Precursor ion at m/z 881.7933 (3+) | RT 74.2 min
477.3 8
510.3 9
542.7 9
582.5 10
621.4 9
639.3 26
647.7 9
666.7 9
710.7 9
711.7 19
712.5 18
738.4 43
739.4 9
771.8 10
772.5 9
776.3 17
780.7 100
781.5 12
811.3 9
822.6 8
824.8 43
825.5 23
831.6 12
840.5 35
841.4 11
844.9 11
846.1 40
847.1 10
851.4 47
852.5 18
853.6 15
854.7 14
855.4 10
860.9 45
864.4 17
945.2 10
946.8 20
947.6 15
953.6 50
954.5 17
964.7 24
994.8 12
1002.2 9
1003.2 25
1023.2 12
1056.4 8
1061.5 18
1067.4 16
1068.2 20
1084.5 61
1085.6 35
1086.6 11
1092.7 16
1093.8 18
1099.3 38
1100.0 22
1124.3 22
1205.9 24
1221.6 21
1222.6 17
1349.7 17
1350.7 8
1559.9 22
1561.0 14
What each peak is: y_4 (510.3), y_5 (639.3), y_6 (738.4), y_7 (851.4), y_8 (964.7), y_9 (1092.7), y_10 (1221.6), y_11 (1349.7), y_13 (1559.9), y_13^2+ (780.7), y_14^2+ (846.1), b_7 (825.5), b_8^2+ (477.3), b_9 (1084.5), b_9^2+ (542.7), b_11^2+ (647.7), b_13^2+ (776.3), b_14^2+ (840.5), b_17^2+ (1003.2), b_19^2+ (1124.3), b_20^2+ (1205.9), y_5-H2O (621.4), b_14-H2O^2+ (831.6), a_9 (1056.4), b_8 or b_16^2+ (953.6), b_18^2+ or b_9-NH3 (1067.4), y_6 13C (739.4), y_7 13C (852.5), b_9 13C (1085.6), y_10 13C (1222.6), y_11 13C (1350.7), y_13 13C (1561.0)
Plausible peptides:
1) LPDRDDIQMPIQEQLIVELYSK | 99%
Molecular formula: C117H191N29O38S
Error: -1.7 ppm
Bond coverage: 13 of 21
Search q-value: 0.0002
Precursor neutral mass: 2642.358 Da
Stretches of unproven order: L1-I7, P10-I11, S21-K22

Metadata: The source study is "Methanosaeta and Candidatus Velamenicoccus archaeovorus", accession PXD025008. Protease for the digest: trypsin. The fragmentation method was CID, and the measurements were made on LTQ Orbitrap Velos. MS2 resolution: low (0.5 m/z tolerance).